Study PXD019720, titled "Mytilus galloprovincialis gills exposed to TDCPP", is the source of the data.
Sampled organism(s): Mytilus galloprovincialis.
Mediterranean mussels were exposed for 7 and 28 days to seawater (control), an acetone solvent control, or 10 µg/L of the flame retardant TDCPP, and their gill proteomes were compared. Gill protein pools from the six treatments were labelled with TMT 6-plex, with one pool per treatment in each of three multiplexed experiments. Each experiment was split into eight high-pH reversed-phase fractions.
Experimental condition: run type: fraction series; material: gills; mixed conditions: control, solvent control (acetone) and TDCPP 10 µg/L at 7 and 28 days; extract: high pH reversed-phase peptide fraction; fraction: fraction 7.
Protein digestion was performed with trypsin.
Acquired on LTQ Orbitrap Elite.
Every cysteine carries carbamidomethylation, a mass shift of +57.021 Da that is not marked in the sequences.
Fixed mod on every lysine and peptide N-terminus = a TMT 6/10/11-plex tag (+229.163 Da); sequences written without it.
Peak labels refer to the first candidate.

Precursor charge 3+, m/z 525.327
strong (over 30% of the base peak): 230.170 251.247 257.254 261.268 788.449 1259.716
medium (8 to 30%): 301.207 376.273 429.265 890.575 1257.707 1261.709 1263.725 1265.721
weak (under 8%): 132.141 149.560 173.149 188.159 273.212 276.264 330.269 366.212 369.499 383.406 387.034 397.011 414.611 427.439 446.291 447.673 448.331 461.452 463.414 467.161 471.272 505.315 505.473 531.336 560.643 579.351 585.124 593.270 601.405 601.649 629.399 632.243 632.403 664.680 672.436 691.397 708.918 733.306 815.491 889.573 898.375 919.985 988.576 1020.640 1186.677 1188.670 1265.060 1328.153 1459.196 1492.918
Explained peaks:
y1	376.27
y2	505.32
y3	691.40
y4	788.45
b1	301.21
b2	429.27
a1	273.21
cleaved tag	230.17
Plausible peptides:
1. AQKPWEK | strong, 90%
Modifications: only the fixed ones
Elemental formula: C65[13C]12H123N14[15N]3O17
Theoretical neutral mass: 1572.9596 Da
Intensity explained: 20%
Cleavages seen: 6 of 6
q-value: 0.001
Residues the ladder does not order: none